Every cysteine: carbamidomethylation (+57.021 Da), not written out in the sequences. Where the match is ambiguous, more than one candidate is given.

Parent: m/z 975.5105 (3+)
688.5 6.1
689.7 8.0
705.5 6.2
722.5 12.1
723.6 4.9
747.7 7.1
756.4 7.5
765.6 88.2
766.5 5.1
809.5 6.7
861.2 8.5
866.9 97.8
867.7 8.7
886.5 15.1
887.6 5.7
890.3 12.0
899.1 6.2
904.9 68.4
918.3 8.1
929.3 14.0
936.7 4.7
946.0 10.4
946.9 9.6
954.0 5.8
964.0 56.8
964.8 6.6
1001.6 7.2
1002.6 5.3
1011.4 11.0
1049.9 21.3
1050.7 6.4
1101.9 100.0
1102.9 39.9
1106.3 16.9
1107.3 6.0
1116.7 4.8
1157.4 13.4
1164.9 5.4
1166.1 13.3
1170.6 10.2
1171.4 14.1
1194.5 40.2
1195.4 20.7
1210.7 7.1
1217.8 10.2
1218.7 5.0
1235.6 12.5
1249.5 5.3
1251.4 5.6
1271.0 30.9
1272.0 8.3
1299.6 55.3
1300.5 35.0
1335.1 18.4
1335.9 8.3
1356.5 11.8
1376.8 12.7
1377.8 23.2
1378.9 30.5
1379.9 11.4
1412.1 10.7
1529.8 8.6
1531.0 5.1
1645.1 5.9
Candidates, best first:
1. QQKAEELGAIIVDPSKTDDVVAEIAER (near certain)
PTMs: none
Chemical formula: C125H210N34O46
Precursor mass error: -1.4 ppm
Share of listed intensity explained: 35%
Cleavages seen: 13 of 26
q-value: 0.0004
Source protein: (R,R)-butanediol dehydrogenase (bdhA, O34788)
Location: 206-232
Organism: Bacillus subtilis
Measured neutral mass: 2923.510 Da
Order not shown by the fragments: G8-I10, I11-D13, P14-K16, A22-R27
Peak labels:
- 688.5: y6
- 756.4: y14-H2O 2+
- 765.6: y14 2+
- 809.5: b7-H2O
- 886.5: y8
- 887.6: y8 isotope
- 890.3: y25 3+
- 904.9: b17 2+
- 929.3: y17 2+
- 1001.6: y9
- 1002.6: y9 isotope
- 1049.9: y20 2+
- 1106.3: y21 2+
- 1116.7: y10
- 1170.6: y22 2+
- 1217.8: y11
- 1218.7: y11 isotope
- 1235.6: y23 2+
- 1271.0: y24 2+
- 1335.1: y25 2+
- 1377.8: b13-H2O
- 1529.8: y14
- 1531.0: y14 isotope

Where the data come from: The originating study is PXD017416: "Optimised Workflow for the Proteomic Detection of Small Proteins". Source organism: Bacillus subtilis subsp. subtilis str. 168. Digestion enzyme: trypsin. How were the ions fragmented? By CID. Fragments were measured at unit resolution, so match them within 0.5 m/z.